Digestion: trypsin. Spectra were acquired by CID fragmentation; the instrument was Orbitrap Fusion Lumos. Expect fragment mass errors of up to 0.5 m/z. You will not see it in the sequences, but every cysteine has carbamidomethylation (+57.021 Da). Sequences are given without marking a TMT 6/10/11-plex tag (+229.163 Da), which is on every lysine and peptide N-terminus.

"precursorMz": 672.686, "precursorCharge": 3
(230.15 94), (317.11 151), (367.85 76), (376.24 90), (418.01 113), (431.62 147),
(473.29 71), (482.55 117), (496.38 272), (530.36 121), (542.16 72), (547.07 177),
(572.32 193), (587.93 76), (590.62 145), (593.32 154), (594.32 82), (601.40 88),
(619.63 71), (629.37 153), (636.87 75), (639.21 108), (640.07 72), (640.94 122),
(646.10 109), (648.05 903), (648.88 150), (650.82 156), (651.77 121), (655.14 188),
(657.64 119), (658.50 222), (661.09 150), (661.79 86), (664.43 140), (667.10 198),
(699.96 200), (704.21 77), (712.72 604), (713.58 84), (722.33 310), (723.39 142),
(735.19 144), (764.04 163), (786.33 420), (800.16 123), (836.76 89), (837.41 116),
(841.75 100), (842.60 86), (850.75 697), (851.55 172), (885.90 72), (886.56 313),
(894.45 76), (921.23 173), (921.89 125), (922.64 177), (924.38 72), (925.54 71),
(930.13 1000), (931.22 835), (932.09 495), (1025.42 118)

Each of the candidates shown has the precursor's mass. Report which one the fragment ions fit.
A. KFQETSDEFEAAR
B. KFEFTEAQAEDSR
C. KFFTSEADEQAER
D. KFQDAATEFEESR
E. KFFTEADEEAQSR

The answer is KFQETSDEFEAAR, option A. The matched b and y ions number 17 for A, 2 for B, 3 for C, 4 for D and 6 for E.

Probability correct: 99%
Assigned peaks: 648.05 b7++; 850.75 b10++; 712.72 b8++; 786.33 b9++; 722.33 y6; 496.38 b4++; 547.07 b5++; 593.32 y5; 317.11 y3; 590.62 b6++; 723.39 y6 13C; 921.89 b12++; 1025.42 y9; 837.41 y7; 367.85 b2++; 885.90 b11++; 924.38 y8